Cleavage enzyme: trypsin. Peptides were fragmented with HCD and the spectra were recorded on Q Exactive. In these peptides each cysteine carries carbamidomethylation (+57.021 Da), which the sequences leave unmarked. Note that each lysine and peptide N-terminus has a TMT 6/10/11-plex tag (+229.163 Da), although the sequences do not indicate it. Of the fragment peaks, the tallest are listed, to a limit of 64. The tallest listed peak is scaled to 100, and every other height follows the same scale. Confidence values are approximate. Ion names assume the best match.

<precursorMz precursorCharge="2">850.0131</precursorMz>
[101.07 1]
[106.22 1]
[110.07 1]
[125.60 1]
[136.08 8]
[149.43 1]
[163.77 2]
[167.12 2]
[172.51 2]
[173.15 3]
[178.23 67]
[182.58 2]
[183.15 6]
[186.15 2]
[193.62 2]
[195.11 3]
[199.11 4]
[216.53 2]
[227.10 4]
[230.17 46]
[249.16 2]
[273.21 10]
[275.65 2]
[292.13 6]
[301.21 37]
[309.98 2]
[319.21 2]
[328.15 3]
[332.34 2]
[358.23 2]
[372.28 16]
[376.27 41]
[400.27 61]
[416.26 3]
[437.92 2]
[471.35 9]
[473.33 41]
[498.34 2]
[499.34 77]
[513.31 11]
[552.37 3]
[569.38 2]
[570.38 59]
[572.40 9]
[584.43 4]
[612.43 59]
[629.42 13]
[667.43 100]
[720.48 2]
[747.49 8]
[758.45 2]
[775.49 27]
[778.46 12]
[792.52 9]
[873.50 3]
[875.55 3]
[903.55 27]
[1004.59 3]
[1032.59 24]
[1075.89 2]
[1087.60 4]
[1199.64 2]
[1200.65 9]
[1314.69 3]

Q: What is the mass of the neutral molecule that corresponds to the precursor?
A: 1698.012 Da, from (m/z − 1.00728) × 2.

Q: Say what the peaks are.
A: 376.27: y(1), 473.33: y(2), 570.38: y(3), 667.43: y(4), 1087.60: y(7), 301.21: b(1), 400.27: b(2), 499.34: b(3), 612.43: b(4), 775.49: b(5), 903.55: b(6), 1032.59: b(7), 552.37: y(3)-18, 778.46: y(5)-18, 273.21: a(1), 372.28: a(2), 471.35: a(3), 584.43: a(4), 747.49: a(5), 875.55: a(6), 1004.59: a(7), 167.12: internal PP-28, 195.11: internal PP, 199.11: internal EP-28, 227.10: internal EP, 292.13: internal YQ, 101.07: Q immonium, 136.08: Y immonium, 230.17: tag ion

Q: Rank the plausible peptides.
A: AVVIYQEPPPK (0.99)

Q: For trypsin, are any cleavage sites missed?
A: No.